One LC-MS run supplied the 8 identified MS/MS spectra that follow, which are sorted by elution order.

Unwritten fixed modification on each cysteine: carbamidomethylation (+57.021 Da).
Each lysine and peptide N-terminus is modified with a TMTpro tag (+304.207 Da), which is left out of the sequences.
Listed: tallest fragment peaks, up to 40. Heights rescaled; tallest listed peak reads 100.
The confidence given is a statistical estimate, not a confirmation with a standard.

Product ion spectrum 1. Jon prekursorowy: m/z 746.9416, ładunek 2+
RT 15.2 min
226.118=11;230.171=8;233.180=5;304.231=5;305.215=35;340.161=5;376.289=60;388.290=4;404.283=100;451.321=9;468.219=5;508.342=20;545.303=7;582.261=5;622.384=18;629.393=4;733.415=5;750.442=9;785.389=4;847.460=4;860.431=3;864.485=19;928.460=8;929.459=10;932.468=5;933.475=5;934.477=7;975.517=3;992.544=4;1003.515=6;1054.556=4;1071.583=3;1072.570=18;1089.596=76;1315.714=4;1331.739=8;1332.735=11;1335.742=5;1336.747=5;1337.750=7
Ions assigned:
404.283,b1
1089.596,y7
376.289,a1
305.215,whole tag
508.342,y2
864.485,y5
622.384,y3
1072.570,y7-NH3
226.118,PQ internal
750.442,y4
451.321,y1
545.303,y7^2
733.415,y4-NH3
340.161,PQN internal
582.261,PQNQN internal
468.219,PQNQ internal
847.460,y5-NH3
992.544,y6
629.393,b3
975.517,y6-NH3
Match: VPQNQNGK - 99%

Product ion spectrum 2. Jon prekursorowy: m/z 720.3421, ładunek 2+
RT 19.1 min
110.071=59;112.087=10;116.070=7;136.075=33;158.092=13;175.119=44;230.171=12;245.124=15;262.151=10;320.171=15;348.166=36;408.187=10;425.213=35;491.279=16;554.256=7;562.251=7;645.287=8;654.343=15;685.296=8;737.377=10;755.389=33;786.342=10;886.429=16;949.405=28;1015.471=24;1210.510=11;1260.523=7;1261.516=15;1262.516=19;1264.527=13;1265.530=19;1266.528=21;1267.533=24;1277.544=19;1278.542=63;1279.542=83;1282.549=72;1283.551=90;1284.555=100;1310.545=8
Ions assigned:
175.119,y1
425.213,y3
755.389,b4
136.075,imm(Y)
949.405,y7
1015.471,b6
491.279,b2
886.429,b5
654.343,b3
245.124,y2-NH3
158.092,y1-NH3
408.187,y3-NH3
737.377,b4-H2O
262.151,y2
786.342,y6
112.087,imm(R-NH3)
685.296,y5
554.256,y4
Match: GEYTMEYSR - 99%

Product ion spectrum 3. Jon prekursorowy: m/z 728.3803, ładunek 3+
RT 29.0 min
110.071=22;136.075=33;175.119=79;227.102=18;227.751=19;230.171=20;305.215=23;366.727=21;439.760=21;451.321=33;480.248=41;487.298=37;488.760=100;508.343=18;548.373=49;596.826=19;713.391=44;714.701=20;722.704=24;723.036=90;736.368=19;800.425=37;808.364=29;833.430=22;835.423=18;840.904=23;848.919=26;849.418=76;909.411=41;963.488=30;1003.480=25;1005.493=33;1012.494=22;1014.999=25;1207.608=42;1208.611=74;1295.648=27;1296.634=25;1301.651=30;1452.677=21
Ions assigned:
488.760,b5^2
175.119,y1
713.391,y6
1207.608,y10
480.248,b5-NH3^2
800.425,y7
487.298,y4
136.075,imm(Y)
963.488,y8
848.919,b11^2
722.704,prec-NH3^3
305.215,whole tag
366.727,b3^2
Match: RRDEDMLYSPELAQR - 99%

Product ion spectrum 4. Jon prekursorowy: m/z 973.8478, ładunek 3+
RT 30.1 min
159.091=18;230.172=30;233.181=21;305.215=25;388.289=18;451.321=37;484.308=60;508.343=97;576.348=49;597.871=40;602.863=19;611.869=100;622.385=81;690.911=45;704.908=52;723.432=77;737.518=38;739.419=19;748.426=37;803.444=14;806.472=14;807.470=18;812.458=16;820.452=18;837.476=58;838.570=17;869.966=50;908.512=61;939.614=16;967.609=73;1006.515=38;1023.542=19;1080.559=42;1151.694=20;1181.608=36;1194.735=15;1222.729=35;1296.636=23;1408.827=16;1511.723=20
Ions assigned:
611.869,b6^2
508.343,y2
622.385,y3
723.432,y4
967.609,b3
908.512,y6
484.308,b3^2
837.476,y5
704.908,b7^2
869.966,b10^2
576.348,b5^2
1080.559,y8
737.518,b1
1006.515,b13^2
451.321,y1
748.426,b8^2
1181.608,y9
1222.729,b6
305.215,whole tag
1296.636,y10
1511.723,y12
1151.694,b5
739.419,b8-H2O^2
602.863,b6-H2O^2
1023.542,y7
159.091,imm(W)
820.452,y5-NH3
838.570,b2
812.458,b9^2
939.614,a3
1194.735,a6
803.444,b9-H2O^2
Match: KTEPSAWSQDTGDANTNGK - 99%

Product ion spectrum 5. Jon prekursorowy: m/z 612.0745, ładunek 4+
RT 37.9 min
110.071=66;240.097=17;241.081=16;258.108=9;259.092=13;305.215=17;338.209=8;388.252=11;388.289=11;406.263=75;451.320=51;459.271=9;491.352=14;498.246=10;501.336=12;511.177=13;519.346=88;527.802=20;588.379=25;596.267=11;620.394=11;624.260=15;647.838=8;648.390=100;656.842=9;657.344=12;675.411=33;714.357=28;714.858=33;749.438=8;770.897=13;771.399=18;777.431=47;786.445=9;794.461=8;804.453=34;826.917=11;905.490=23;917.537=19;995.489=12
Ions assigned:
648.390,b3
519.346,b2
406.263,b1
110.071,imm(H)
451.320,y1
777.431,b4
804.453,y4
675.411,y3
714.858,y9^2+i
714.357,y9^2
588.379,y2
905.490,b5
527.802,y6^2
917.537,y5
771.399,y10^2+i
240.097,EQ-H2O internal
305.215,whole tag
241.081,EE-H2O internal
491.352,a2
770.897,y10^2
511.177,DEEH internal
259.092,EE internal
657.344,y8^2+i
501.336,b2-H2O
620.394,a3
786.445,y4-H2O
459.271,y5^2
656.842,y8^2
258.108,EQ internal
338.209,y3^2
749.438,a4
647.838,y8-H2O^2
Match: TIEEQLDEEHLESHK - 99%

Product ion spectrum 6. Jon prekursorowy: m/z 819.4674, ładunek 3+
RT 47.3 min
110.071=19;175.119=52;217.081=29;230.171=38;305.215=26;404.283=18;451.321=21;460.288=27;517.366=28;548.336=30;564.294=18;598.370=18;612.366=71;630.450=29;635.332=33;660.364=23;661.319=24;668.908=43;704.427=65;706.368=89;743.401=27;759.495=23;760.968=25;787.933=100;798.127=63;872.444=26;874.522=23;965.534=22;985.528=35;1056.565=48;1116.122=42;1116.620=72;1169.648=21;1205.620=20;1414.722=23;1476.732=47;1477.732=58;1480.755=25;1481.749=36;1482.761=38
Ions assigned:
612.366,b5^2
704.427,b7^2
798.127,prec-CH4SO^3
175.119,y1
1056.565,y10-CH4SO
668.908,b6^2
985.528,y9-CH4SO
548.336,b4^2
743.401,y7-CH4SO
460.288,y4
305.215,whole tag
872.444,y8-CH4SO
760.968,b8^2
660.364,y6
1169.648,y11-CH4SO
Match: KTQEQLALEM(+15.99)AELTAR - 90%

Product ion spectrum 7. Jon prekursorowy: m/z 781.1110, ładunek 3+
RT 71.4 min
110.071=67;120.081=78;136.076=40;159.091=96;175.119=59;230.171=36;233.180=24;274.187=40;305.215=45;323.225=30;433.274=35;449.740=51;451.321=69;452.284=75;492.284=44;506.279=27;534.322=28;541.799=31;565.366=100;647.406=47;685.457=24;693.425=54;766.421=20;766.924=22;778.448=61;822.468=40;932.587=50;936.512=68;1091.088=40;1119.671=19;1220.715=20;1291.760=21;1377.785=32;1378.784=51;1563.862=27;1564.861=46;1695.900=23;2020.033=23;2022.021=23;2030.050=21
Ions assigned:
159.091,imm(W)
778.448,b4
175.119,y1
1378.784,y9+i
932.587,y5
647.406,b3
1564.861,y10+i
305.215,whole tag
274.187,y2
433.274,b1
1377.785,y9
534.322,b2
1563.862,y10
Match: QTLMWSATWPKEVR - 90%

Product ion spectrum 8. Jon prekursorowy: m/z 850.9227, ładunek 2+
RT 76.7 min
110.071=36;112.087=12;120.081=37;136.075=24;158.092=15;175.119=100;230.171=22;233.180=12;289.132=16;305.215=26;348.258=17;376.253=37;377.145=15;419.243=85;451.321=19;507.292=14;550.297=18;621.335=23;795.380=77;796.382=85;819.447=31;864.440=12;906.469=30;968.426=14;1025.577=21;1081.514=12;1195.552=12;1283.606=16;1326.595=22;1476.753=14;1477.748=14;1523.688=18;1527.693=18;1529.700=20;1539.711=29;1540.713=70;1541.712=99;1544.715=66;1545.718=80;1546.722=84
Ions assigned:
175.119,y1
419.243,y3
795.380,y6
376.253,b1
120.081,imm(F)
906.469,b6
305.215,whole tag
621.335,b3
348.258,a1
289.132,y2-NH3
158.092,y1-NH3
377.145,DFN internal
507.292,b2
112.087,imm(R-NH3)
Match: AMNLGDFNDIMR - 99%

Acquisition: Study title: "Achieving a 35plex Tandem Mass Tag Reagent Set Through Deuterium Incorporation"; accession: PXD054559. Taxonomy: Homo sapiens. Sample conditions: material: cells. The enzyme used for digestion was trypsin. The peptide ions were fragmented by HCD.